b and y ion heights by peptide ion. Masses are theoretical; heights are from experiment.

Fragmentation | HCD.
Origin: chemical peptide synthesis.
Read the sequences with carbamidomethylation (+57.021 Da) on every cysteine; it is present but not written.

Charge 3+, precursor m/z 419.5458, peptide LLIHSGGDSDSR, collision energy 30
175.1190 Th / 9.22 "y1"
227.1754 Th / 11.09 "b2"
262.1510 Th / 78.71 "y2"
377.1779 Th / 9.64 "y3"
459.1890 Th / 100.00 "y9 2+"
464.2100 Th / 19.45 "y4"
515.7311 Th / 19.09 "y10 2+"
572.2731 Th / 22.62 "y11 2+"
579.2369 Th / 4.02 "y5"
636.2584 Th / 5.83 "y6"
693.2798 Th / 30.08 "y7"
780.3118 Th / 87.26 "y8"
917.3708 Th / 9.70 "y9"

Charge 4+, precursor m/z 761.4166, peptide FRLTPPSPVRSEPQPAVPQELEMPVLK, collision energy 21
147.1128 Th / 1.38 "y1"
260.1969 Th / 0.87 "y2"
308.1843 Th / 0.17 "b5 2+"
356.7107 Th / 0.34 "b6 2+"
400.2267 Th / 0.69 "b7 2+"
415.2462 Th / 0.47 "y7 2+"
456.3181 Th / 3.41 "y4"
488.9368 Th / 0.45 "b13 3+"
518.3085 Th / 0.21 "b4"
531.6230 Th / 5.44 "b14 3+"
543.7968 Th / 0.25 "y9 2+"
563.9739 Th / 8.05 "b15 3+"
587.3585 Th / 2.43 "y5"
587.6530 Th / 18.13 "b16 3+"
592.3232 Th / 100.00 "y10 2+"
620.6757 Th / 5.60 "b17 3+"
641.8574 Th / 4.23 "y11 2+"
653.0267 Th / 0.24 "b18 3+"
684.3751 Th / 2.06 "b12 2+"
716.3892 Th / 3.76 "y19 3+"
716.4011 Th / 3.76 "y6"
725.9023 Th / 2.71 "y13 2+"
732.9016 Th / 0.78 "b13 2+"
738.7271 Th / 1.35 "b20 3+"
776.4218 Th / 0.61 "b21 3+"
796.9308 Th / 32.42 "b14 2+"
799.4461 Th / 0.64 "b7"
819.4359 Th / 1.18 "b22 3+"
829.4852 Th / 3.15 "y7"
863.1161 Th / 0.33 "b23 3+"
880.9758 Th / 23.12 "b16 2+"
930.5099 Th / 81.25 "b17 2+"
958.5278 Th / 3.58 "y8"
1043.0657 Th / 0.64 "b19 2+"
1086.5863 Th / 1.22 "y9"
1107.5869 Th / 1.14 "b20 2+"
1183.6392 Th / 22.60 "y10"
1228.6503 Th / 0.60 "b22 2+"
1282.7075 Th / 1.18 "y11"
1294.1705 Th / 0.35 "b23 2+"
1450.7974 Th / 0.33 "y13"

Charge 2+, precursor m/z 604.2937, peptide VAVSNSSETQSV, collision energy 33
118.0863 Th / 32.47 "y1"
171.1128 Th / 62.11 "b2"
205.1183 Th / 100.00 "y2"
270.1812 Th / 15.81 "b3"
333.1768 Th / 7.52 "y3"
357.2133 Th / 4.44 "b4"
434.2245 Th / 6.37 "y4"
471.2562 Th / 4.86 "b5"
558.2882 Th / 7.46 "b6"
563.2672 Th / 1.73 "y5"
645.3203 Th / 2.92 "b7"
774.3629 Th / 12.87 "b8"
875.4105 Th / 5.49 "b9"
1003.4691 Th / 4.49 "b10"

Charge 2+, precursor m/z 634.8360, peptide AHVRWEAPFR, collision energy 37
175.1190 Th / 59.33 "y1"
209.1033 Th / 100.00 "b2"
308.1717 Th / 25.44 "b3"
322.1874 Th / 3.73 "y2"
390.2010 Th / 5.82 "b6 2+"
419.2401 Th / 15.34 "y3"
425.7196 Th / 11.72 "b7 2+"
464.2728 Th / 15.31 "b4"
474.2459 Th / 9.82 "b8 2+"
481.2538 Th / 6.56 "y7 2+"
490.2773 Th / 47.95 "y4"
530.7880 Th / 9.52 "y8 2+"
599.3174 Th / 5.13 "y9 2+"
619.3198 Th / 13.78 "y5"
650.3521 Th / 2.99 "b5"
779.3947 Th / 43.75 "b6"
805.3992 Th / 40.21 "y6"
850.4318 Th / 39.14 "b7"
1094.5530 Th / 8.79 "b9"